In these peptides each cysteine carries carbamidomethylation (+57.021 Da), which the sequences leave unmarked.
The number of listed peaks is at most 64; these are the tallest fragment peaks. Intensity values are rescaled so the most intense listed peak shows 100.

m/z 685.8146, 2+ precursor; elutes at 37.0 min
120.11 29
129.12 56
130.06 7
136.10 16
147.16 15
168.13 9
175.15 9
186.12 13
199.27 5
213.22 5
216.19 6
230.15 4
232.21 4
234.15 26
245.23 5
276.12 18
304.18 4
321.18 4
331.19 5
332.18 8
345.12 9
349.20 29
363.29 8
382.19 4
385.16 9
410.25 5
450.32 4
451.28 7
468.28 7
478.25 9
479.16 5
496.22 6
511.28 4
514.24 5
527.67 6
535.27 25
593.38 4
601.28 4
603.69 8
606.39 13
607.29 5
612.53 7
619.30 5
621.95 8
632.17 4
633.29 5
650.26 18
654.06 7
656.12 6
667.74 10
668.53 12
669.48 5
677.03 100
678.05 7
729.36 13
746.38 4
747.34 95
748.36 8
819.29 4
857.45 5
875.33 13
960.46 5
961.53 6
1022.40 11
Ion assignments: 147.16 is y1 +K | 234.15 is y2 +S | 363.29 is y3 +E | 535.27 is y5 +GD | 650.26 is y6 +N[Deamidated] | 747.34 is y7 +P | 1022.40 is y9 +FK | 593.38 is y10²⁺ +Y | 621.95 is y11²⁺ +G | 186.12 is b2 +QG | 349.20 is b3 +Y | 496.22 is b4 +F | 129.12 is y1-H2O | 216.19 is y2-H2O | 345.12 is y3-H2O | 633.29 is y6-NH3 | 729.36 is y7-H2O | 857.45 is y8-H2O | 168.13 is b2-H2O | 331.19 is b3-H2O | 332.18 is b3-NH3 | 606.39 is b5-H2O | 321.18 is a3 | 468.28 is a4 | 478.25 is y4 or b4-H2O | 875.33 is y8 or b8-H2O | 677.03 is prec-H2O²⁺ | 120.11 is imm. F | 136.10 is imm. Y | 748.36 is y7+i
Likeliest peptide: QGYFKPN[Deamidated]GDESK
Reliability: 0.99
Runners-up: n/a
Calculated mass: 1369.6150 Da; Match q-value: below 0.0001; Order taken from the database: G8-D9

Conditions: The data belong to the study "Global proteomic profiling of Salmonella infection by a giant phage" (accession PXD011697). Sample organism: Salmonella phage SPN3US. Sample details: material: cells; medium: M9CA medium with glucose. Proteins were digested with trypsin. Measured on Orbitrap Fusion Lumos. MS2 resolution: low (0.5 m/z tolerance).